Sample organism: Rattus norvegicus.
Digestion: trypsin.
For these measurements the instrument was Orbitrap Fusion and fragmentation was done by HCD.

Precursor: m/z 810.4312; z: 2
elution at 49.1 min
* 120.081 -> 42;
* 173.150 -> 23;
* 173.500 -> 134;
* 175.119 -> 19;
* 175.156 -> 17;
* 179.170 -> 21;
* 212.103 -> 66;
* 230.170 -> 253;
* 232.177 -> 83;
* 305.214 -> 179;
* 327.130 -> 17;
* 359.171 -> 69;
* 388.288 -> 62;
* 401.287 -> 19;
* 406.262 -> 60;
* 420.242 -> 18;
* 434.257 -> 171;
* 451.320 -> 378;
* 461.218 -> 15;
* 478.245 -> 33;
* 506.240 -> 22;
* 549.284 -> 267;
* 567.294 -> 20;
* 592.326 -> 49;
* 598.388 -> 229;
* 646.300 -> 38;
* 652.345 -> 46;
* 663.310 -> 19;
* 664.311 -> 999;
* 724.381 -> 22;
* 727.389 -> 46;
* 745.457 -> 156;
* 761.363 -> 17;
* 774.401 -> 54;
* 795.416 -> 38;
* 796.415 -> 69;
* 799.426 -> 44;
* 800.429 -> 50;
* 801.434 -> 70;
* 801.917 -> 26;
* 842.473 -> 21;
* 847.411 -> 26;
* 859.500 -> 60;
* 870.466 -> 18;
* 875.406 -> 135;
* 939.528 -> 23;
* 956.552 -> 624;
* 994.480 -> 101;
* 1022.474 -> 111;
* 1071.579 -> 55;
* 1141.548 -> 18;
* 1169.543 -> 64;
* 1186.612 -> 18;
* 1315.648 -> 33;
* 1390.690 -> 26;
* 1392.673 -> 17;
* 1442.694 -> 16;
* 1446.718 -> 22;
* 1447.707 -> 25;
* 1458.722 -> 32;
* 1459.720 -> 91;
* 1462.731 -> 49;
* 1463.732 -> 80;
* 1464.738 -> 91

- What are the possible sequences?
  * (tmtpro)-EDDPNFFK(tmtpro) - near certain

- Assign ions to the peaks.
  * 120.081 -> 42 imm. F;
* 173.150 -> 23 n/a;
* 173.500 -> 134 n/a;
* 175.119 -> 19 n/a;
* 175.156 -> 17 n/a;
* 179.170 -> 21 n/a;
* 212.103 -> 66 internal PN;
* 230.170 -> 253 n/a;
* 232.177 -> 83 n/a;
* 305.214 -> 179 intact tag;
* 327.130 -> 17 internal DPN;
* 359.171 -> 69 internal PNF;
* 388.288 -> 62 n/a;
* 401.287 -> 19 n/a;
* 406.262 -> 60 a1;
* 420.242 -> 18 n/a;
* 434.257 -> 171 b1;
* 451.320 -> 378 y1;
* 461.218 -> 15 n/a;
* 478.245 -> 33 n/a;
* 506.240 -> 22 internal PNFF;
* 549.284 -> 267 b2;
* 567.294 -> 20 n/a;
* 592.326 -> 49 n/a;
* 598.388 -> 229 y2;
* 646.300 -> 38 b3-H2O;
* 652.345 -> 46 n/a;
* 663.310 -> 19 n/a;
* 664.311 -> 999 b3;
* 724.381 -> 22 n/a;
* 727.389 -> 46 n/a;
* 745.457 -> 156 y3;
* 761.363 -> 17 b4;
* 774.401 -> 54 n/a;
* 795.416 -> 38 n/a;
* 796.415 -> 69 n/a;
* 799.426 -> 44 n/a;
* 800.429 -> 50 n/a;
* 801.434 -> 70 p-H2O++;
* 801.917 -> 26 p-NH3++;
* 842.473 -> 21 y4-NH3;
* 847.411 -> 26 a5;
* 859.500 -> 60 y4;
* 870.466 -> 18 n/a;
* 875.406 -> 135 b5;
* 939.528 -> 23 y5-NH3;
* 956.552 -> 624 y5;
* 994.480 -> 101 a6;
* 1022.474 -> 111 b6;
* 1071.579 -> 55 y6;
* 1141.548 -> 18 a7;
* 1169.543 -> 64 b7;
* 1186.612 -> 18 y7;
* 1315.648 -> 33 n/a;
* 1390.690 -> 26 n/a;
* 1392.673 -> 17 n/a;
* 1442.694 -> 16 n/a;
* 1446.718 -> 22 n/a;
* 1447.707 -> 25 n/a;
* 1458.722 -> 32 n/a;
* 1459.720 -> 91 n/a;
* 1462.731 -> 49 n/a;
* 1463.732 -> 80 n/a;
* 1464.738 -> 91 n/a